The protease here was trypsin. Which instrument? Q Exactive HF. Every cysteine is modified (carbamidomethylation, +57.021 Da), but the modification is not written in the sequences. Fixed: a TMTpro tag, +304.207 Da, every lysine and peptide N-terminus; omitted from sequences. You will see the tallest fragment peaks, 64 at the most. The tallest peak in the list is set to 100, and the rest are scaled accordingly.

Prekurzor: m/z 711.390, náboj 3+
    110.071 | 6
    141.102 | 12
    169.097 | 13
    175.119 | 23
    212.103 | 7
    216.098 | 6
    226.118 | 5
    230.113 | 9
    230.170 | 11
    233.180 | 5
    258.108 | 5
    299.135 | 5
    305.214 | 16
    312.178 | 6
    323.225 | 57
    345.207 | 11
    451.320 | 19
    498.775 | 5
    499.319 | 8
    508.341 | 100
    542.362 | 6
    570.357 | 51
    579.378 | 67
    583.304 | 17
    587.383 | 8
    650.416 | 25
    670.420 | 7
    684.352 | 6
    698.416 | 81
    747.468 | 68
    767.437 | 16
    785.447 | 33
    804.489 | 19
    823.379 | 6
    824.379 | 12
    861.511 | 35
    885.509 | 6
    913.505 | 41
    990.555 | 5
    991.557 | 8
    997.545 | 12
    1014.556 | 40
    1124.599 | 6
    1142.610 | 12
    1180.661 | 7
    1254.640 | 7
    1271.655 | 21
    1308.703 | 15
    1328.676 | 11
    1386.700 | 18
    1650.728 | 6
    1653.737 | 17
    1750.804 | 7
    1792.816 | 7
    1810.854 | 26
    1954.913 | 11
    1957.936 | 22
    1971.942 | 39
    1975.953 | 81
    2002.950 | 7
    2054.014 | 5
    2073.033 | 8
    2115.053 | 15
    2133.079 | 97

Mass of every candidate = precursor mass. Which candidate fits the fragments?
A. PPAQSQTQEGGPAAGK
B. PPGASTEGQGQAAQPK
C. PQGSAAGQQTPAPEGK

Answer: A, PPAQSQTQEGGPAAGK. Tally of matched b and y ions: 17 for A, 3 for B and 2 for C.

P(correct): 99%
Identified fragments: 508.34 [y2], 698.42 [b4], 747.47 [y5], 579.38 [y3], 570.36 [b3], 913.51 [b6], 1014.56 [b7], 861.51 [y7], 785.45 [b5], 650.42 [y4], 1271.66 [b9], 451.32 [y1], 804.49 [y6], 767.44 [b5-18], 305.21 [whole tag], 169.10 [int. PA], 1142.61 [b8], 141.10 [int. PA-28], 1328.68 [b10], 230.11 [int. QT], 499.32 [b2], 212.10 [int. GGP], 670.42 [a4], 885.51 [a6], 1124.60 [b8-18], 542.36 [a3], 216.10 [int. QS], 258.11 [int. QE], 226.12 [int. GPA], 990.56 [y8]